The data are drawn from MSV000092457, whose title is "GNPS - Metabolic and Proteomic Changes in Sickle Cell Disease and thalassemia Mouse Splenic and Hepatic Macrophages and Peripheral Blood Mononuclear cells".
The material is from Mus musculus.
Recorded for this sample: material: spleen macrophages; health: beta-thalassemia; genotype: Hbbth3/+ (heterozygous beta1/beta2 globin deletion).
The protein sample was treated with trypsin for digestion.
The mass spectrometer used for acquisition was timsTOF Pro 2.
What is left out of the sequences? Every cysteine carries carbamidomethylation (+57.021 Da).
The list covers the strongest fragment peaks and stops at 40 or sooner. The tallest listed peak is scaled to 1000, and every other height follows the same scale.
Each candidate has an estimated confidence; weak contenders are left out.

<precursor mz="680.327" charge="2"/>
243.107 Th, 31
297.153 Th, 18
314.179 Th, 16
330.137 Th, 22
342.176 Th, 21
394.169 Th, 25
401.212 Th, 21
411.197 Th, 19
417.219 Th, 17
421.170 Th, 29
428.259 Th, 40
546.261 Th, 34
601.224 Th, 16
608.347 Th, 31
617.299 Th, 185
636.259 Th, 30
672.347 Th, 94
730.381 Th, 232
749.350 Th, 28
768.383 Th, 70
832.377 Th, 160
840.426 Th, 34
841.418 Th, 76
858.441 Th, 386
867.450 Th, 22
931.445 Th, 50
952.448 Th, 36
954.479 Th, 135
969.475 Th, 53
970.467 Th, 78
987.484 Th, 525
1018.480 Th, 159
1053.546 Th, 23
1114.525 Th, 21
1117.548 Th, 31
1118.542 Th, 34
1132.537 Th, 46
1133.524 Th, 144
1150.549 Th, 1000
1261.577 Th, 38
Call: GGQVSVCPM[Oxidation]PGVR
Estimated confidence: confident
Modifications: oxidation on M9
Chemical formula: C55H94N18O18S2
Calculated monoisotopic mass: 1358.6435 Da
Matched intensity: 23%
Backbone bonds with an ion: 6 of 12
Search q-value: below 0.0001
Protein: Integrin alpha-D (Itgad, Q3V0T4)
Position in protein: 497-509
Taxon: Mus musculus
Observed mass: 1358.639 Da
Order not fixed by the main ion series: G1-Q3, P8-M9, P10-R13
Peak labels:
b3 243.107
y3-NH3 314.179
b4 342.176
b5-H2O 411.197
y4 428.259
y6-CH4SO 608.347
y6 672.347
y7-CH4SO 768.383
y7 832.377
y8-CH4SO 867.450
y8 931.445
y9-CH4SO 954.479
y9 1018.480
y10-CH4SO 1053.546
y10 1117.548
y10 M+1 1118.542